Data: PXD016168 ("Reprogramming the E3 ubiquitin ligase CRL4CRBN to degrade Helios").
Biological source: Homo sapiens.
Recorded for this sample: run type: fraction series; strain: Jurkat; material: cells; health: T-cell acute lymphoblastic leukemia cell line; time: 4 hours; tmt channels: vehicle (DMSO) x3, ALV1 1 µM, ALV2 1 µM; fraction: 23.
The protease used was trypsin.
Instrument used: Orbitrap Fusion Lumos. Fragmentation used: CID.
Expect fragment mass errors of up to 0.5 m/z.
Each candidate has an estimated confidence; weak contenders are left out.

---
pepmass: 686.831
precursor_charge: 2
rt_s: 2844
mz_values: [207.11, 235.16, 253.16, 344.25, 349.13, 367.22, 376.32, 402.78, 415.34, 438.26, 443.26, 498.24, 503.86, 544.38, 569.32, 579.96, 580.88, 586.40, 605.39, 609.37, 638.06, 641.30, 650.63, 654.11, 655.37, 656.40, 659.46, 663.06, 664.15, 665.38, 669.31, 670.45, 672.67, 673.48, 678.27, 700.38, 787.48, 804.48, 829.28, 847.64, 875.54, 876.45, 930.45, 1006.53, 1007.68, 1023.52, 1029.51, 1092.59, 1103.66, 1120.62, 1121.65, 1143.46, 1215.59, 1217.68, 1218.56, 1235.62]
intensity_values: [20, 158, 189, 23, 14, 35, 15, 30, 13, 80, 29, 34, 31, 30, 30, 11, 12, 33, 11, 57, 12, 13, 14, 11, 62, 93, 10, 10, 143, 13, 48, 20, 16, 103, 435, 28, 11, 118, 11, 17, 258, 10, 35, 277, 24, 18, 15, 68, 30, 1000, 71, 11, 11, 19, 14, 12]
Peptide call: [TMT6plex]-NVTEMAMNPH
Reliability: 99%
Mods: a TMT 6/10/11-plex tag on the N-terminus
Elemental formula: C54[13C]4H94N15[15N]O18S2
Cleavages seen: 9 of 9
Protein match: ATP-dependent RNA helicase DDX50 (DDX50, Q9BQ39)
Location: 401-410
Organism: Homo sapiens
Peak identities:
235.16: y_2-H2O
253.16: y_2
344.25: b_1
367.22: y_3
443.26: b_2
498.24: y_4
544.38: b_3
569.32: y_5
655.37: b_4-H2O
656.40: b_4-NH3
673.48: b_4
678.27: prec-H2O 2+
700.38: y_6
804.48: b_5
875.54: b_6
876.45: b_6 isotope
930.45: y_8
1006.53: b_7
1007.68: b_7 isotope
1092.59: a_8
1103.66: b_8-NH3
1120.62: b_8
1121.65: b_8 isotope
1217.68: b_9
1218.56: b_9 isotope